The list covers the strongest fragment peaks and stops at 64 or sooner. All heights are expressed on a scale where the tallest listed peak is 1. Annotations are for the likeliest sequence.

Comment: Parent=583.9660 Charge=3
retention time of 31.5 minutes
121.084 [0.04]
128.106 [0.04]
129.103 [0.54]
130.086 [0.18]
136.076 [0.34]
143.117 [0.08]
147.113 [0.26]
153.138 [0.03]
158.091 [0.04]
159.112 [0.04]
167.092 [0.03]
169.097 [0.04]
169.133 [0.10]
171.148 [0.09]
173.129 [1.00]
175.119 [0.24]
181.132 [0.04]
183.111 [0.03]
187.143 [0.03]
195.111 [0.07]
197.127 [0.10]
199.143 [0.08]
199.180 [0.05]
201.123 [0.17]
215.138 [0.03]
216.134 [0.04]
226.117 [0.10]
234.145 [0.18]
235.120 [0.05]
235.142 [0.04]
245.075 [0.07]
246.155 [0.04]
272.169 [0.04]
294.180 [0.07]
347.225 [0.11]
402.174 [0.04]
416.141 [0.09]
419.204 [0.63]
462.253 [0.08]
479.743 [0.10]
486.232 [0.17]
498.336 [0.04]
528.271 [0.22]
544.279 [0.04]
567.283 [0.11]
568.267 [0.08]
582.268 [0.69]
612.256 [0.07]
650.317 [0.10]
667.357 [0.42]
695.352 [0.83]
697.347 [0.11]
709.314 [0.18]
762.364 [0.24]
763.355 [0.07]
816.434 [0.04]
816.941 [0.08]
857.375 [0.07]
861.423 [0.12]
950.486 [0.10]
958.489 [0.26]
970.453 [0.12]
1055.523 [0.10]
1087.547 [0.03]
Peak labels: y1 +K = 147.113, y2 +S = 234.145, y3 +L = 347.225, y4 +D = 462.253, y7 +NAD = 762.364, y8 +V = 861.423, y9 +P = 958.489, y9(2+) = 479.743, y10 +P = 1055.523, y10(2+) = 528.271, b3 +RFD = 419.204, b4 +Y = 582.268, b5 +I = 695.352, y1-18 = 129.103, y1-17 = 130.086, y2-18 = 216.134, b3-17 = 402.174, a5 = 667.357, internal PV-28 = 169.133, internal LS-28 = 173.129, internal LS-18 = 183.111, internal PP = 195.111, internal PV = 197.127, internal LS = 201.123, internal PPV = 294.180, internal NADD = 416.141, imm Y = 136.076
Sequence: RFDYIPPVNADDLSK (confidence 0.99)
Mods: none | Elemental formula: C79H120N20O25 | Theoretical neutral mass: 1748.8733 Da | Error: +1.6 ppm | Share of listed intensity explained: 73% | Source protein: Thrombospondin-2 (THBS2, P35442) | Location: 59-73 | Species: Homo sapiens

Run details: Sample from Homo sapiens. Fragmented using HCD.